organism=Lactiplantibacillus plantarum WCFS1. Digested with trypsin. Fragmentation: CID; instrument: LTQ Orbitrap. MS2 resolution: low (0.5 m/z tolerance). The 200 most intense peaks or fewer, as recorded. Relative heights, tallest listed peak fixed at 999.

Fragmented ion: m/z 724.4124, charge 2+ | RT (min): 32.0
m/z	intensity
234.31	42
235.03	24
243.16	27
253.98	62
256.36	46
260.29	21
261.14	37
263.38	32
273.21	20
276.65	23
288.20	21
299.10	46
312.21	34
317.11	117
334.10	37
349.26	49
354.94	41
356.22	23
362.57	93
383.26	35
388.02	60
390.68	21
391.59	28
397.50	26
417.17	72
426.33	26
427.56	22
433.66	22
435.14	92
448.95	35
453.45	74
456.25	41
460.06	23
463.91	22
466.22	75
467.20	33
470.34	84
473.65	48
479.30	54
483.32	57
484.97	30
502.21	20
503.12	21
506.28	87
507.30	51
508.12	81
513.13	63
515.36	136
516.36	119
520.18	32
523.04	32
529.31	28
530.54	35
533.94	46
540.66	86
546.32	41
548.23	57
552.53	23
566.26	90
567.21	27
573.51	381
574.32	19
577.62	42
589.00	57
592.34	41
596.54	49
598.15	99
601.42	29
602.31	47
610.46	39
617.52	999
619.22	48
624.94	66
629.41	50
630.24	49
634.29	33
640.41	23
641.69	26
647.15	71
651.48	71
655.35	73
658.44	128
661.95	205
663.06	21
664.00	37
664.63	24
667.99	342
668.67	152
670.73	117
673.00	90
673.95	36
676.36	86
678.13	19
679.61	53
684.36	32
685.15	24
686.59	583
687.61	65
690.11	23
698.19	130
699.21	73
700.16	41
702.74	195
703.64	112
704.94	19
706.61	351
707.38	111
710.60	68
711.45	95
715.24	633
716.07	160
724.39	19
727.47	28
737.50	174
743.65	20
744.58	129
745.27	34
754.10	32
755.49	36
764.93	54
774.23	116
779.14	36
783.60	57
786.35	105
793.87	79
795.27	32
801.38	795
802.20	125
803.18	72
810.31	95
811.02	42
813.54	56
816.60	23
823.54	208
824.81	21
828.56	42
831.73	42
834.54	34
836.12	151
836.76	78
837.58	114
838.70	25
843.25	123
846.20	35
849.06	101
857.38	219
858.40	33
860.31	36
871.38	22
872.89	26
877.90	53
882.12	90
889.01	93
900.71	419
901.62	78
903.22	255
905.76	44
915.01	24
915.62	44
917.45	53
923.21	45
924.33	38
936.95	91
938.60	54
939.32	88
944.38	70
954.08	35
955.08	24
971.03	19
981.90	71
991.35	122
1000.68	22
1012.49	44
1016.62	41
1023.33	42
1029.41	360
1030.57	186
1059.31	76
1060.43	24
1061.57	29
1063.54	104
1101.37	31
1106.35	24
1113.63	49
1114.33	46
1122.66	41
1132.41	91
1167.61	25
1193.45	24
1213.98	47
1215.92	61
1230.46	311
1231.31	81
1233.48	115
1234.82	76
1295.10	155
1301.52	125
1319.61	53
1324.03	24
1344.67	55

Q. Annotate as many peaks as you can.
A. 317.11 y3 +VAK, 573.51 y6 +GKA, 686.59 y7 +L, 801.38 y8 +D, 900.71 y9 +V, 1029.41 y10 +E, 515.36 y10^2, 1233.48 y12 +GF, 617.52 y12^2, 667.99 y13^2 +T, 548.23 b5, 1230.46 b12, 629.41 b6-H2O, 857.38 b8-H2O, 1113.63 b11-H2O, 715.24 p-H2O^2, 574.32 y6+i, 687.61 y7+i, 802.20 y8+i, 858.40 b8-H2O+i, 901.62 y9+i, 1030.57 y10+i, 1231.31 b12+i

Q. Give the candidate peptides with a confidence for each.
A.
#1 LTGFEVDLGKAVAK - very high

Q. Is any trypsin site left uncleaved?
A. Yes, 1: after K10.

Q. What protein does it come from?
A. Cystathionine ABC transporter, substrate binding protein (lp_3214, F9UTB8), residues 68 to 81; number of other genes with the same peptide: 1.